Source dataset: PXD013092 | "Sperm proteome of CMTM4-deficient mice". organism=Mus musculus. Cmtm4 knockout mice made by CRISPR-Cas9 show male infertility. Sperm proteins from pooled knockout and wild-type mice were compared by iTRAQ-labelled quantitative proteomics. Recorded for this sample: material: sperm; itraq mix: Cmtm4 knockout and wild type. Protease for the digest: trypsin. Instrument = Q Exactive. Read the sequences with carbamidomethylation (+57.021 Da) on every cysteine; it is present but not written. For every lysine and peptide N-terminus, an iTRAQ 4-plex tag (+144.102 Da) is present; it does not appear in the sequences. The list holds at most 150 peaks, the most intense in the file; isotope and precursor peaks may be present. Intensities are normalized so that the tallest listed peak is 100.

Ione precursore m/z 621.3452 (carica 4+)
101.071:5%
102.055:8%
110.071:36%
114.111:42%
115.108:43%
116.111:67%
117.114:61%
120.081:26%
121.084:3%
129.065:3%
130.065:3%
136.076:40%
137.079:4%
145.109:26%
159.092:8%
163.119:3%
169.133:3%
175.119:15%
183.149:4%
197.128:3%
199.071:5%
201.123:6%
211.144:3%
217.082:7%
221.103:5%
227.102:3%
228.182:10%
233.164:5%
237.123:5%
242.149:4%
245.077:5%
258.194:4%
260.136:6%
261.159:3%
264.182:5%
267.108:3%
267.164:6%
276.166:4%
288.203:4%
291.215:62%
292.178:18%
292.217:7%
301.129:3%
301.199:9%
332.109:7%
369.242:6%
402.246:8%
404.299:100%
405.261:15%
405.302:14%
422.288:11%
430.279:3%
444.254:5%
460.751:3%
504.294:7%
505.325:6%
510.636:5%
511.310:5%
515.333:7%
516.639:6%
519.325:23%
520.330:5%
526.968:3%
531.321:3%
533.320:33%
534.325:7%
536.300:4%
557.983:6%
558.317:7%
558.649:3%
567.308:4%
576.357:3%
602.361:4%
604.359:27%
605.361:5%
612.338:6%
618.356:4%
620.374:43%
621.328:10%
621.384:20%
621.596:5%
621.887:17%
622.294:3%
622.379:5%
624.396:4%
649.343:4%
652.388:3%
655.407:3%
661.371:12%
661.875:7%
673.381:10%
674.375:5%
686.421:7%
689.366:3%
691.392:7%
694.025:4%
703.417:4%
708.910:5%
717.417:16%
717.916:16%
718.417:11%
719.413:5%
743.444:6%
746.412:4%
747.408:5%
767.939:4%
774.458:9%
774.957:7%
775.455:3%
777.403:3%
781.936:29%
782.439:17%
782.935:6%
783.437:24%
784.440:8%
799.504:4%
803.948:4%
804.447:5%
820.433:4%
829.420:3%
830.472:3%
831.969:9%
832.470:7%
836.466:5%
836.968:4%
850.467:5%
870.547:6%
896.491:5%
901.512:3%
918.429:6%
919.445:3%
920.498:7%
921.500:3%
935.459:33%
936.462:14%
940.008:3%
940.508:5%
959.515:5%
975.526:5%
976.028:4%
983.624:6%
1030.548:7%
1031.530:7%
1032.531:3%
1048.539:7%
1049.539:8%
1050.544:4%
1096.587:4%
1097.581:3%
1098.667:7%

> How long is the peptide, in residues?
Residue count: 17.

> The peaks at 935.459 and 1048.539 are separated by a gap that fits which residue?
That is a gap of 113.080, so it matches leucine or isoleucine (L/I) (residue mass 113.084).

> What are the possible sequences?
FLQASEDLLKEHYTDLK
How sure: 99%

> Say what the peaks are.
291.22  y1
404.30  y2
519.33  y3
783.44  y5
920.50  y6
460.75  y6^2
1049.54  y7
661.37  y8^2
717.92  y9^2
774.46  y10^2
516.64  y10^3
831.97  y11^2
896.49  y12^2
940.01  y13^2
975.53  y14^2
292.18  b1
405.26  b2
533.32  b3
604.36  b4
691.39  b5
820.43  b6
935.46  b7
1048.54  b8
717.42  b10^2
781.94  b11^2
850.47  b12^2
567.31  b12^3
1096.59  b16^2
602.36  y4-H2O
673.38  b5-H2O
918.43  b7-NH3
708.91  b10-NH3^2
264.18  a1
505.33  a3
199.07  internal-SE-H2O
217.08  internal-SE
242.15  internal-LQ
245.08  internal-ED
267.11  internal-EH
301.13  internal-HY
332.11  internal-SED
402.25  internal-KE
515.33  internal-LKE
652.39  internal-LKEH
101.07  immonium Q
102.06  immonium E
110.07  immonium H
120.08  immonium F
136.08  immonium Y
145.11  whole tag
114.11  tag reporter
115.11  tag reporter
116.11  tag reporter
117.11  tag reporter
121.08  immonium F 13C
137.08  immonium Y 13C
292.22  y1 13C
405.30  y2 13C
520.33  y3 13C
534.33  b3 13C
605.36  b4 13C
661.88  y8^2 13C
718.42  y9^2 13C
774.96  y10^2 13C
775.46  y10^2 13C2
782.44  b11^2 13C
782.94  b11^2 13C2
784.44  y5 13C
832.47  y11^2 13C
921.50  y6 13C
936.46  b7 13C
940.51  y13^2 13C
976.03  y14^2 13C
1050.54  y7 13C